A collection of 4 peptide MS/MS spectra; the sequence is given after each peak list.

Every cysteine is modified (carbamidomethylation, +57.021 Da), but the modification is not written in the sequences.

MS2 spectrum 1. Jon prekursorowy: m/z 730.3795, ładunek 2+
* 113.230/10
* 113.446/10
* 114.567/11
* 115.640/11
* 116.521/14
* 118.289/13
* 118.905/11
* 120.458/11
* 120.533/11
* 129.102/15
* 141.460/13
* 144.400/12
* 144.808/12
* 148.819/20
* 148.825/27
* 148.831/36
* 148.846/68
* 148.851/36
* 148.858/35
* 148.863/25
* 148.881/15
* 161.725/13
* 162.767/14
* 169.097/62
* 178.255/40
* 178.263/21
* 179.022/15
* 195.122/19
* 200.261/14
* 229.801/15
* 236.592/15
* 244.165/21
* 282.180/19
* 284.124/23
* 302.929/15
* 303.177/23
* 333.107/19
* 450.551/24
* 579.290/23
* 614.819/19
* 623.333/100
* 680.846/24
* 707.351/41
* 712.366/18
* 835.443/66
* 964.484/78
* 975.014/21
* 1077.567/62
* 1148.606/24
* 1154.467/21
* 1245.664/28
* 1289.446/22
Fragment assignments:
  303.177 y3 +AGR
  579.290 y5 +FE
  707.351 y6 +Q
  835.443 y7 +K
  964.484 y8 +E
  1077.567 y9 +L
  1148.606 y10 +A
  1245.664 y11 +P
  623.333 y11^2
  680.846 y12^2 +D
  614.819 b11^2
  282.180 int. PAL
  284.124 int. DPA
Leading candidate: VDPALEKQFEAGR 99%
Monoisotopic mass: 1458.7467 Da
Precursor mass error: -1.5 ppm
Cleavages seen: 10 of 12
Residues the ladder does not order: F9-E10, G12-R13

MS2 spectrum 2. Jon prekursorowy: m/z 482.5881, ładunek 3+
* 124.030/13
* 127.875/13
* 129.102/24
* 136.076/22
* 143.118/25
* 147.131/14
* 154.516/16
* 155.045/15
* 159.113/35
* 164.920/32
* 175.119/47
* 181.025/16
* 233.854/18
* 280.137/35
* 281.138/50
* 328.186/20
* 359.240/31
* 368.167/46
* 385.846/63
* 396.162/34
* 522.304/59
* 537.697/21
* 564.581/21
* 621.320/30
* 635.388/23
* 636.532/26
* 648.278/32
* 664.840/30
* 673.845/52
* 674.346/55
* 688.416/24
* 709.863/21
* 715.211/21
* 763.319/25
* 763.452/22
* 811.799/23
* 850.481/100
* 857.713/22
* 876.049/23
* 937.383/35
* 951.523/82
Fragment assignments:
  175.119 y1 +R
  359.240 y3 +AI
  522.304 y4 +Y
  635.388 y5 +I
  763.452 y6 +Q
  850.481 y7 +S
  951.523 y8 +T
  673.845 y13^2
  621.320 y12-18^2
  664.840 y13-18^2
  159.113 a2
  136.076 imm. Y
  674.346 y13^2 iso1
Leading candidate: VSGGGHTSQIYAIR 99%
Monoisotopic mass: 1444.7423 Da
Precursor mass error: +0.1 ppm
Cleavages seen: 8 of 13
Protein match: 40S ribosomal protein S16 (BJF96_g1881, A0A2J8CCU4)
Residues the ladder does not order: S2-H6, A12-I13

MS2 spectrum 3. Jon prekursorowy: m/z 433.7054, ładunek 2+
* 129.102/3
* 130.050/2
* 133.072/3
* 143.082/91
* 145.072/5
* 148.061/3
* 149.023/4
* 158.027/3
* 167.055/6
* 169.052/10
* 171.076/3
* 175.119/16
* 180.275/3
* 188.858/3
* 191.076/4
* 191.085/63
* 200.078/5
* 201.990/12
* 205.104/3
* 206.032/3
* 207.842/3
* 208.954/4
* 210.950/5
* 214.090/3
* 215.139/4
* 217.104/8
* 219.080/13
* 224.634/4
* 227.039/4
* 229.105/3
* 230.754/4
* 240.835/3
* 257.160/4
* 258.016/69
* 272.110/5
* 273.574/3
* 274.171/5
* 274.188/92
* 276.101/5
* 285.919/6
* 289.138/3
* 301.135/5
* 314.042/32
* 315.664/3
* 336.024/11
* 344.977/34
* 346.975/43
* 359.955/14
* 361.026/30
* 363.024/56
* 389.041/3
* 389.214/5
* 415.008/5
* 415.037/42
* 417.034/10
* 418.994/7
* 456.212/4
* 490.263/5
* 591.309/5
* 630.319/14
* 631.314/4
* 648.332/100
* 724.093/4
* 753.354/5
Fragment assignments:
  175.119 y1 +R
  274.188 y2 +V
  389.214 y3 +D
  490.263 y4 +T
  591.309 y5 +T
  648.332 y6 +G
  219.080 b2 +SM
  276.101 b3 +G
  257.160 y2-17
  630.319 y6-18
  315.664 y6-18^2
  191.085 a2
Leading candidate: SMGTTDVR 99%
Monoisotopic mass: 865.3964 Da
Precursor mass error: -0.1 ppm
Cleavages seen: 6 of 7
Protein match: 60S ribosomal protein L31 (BJF96_g4318, A0A2J8D9L9)
Residues the ladder does not order: S1-M2

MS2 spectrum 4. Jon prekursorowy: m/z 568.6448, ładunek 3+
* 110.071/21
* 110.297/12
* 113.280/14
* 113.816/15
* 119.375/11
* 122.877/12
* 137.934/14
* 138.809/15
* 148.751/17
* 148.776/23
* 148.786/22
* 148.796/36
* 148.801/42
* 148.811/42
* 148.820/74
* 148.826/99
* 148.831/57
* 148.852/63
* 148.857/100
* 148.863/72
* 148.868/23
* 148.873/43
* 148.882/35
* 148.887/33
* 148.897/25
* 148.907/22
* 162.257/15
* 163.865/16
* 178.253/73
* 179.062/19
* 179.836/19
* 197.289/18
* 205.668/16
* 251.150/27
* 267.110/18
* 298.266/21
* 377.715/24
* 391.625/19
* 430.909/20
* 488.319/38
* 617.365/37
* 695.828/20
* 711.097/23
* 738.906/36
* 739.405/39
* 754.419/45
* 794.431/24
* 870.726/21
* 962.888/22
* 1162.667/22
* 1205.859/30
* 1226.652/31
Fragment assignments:
  488.319 y4
  617.365 y5 +E
  754.419 y6 +H
  377.715 y6^2
  1226.652 y10
  738.906 y12^2 +HL
  794.431 y13-17^2
  110.071 imm. H
  739.405 y12^2 iso1
Leading candidate: VQHLQSEKHELVTR 90%
Monoisotopic mass: 1702.9115 Da
Precursor mass error: +0.6 ppm
Cleavages seen: 5 of 13
Protein match: Beta-chimaerin (BJF96_g8733, A0A2J8CY98)
Residues the ladder does not order: V1-Q2, H3-L4, Q5-K8, L11-R14

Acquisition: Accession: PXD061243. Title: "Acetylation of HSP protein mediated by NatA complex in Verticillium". The origin of the sample is Verticillium dahliae. Mycelia ground in liquid nitrogen, lysed, GFP- or Flag-bead immunoprecipitation, glycine pH 2.8 elution, FASP digestion; 75-min DDA LC-MS/MS on an Orbitrap (Q Exactive HF-X). Conditions of this sample: strain: Vd592; material: mycelium. The digest was prepared with trypsin. Dissociation method: HCD.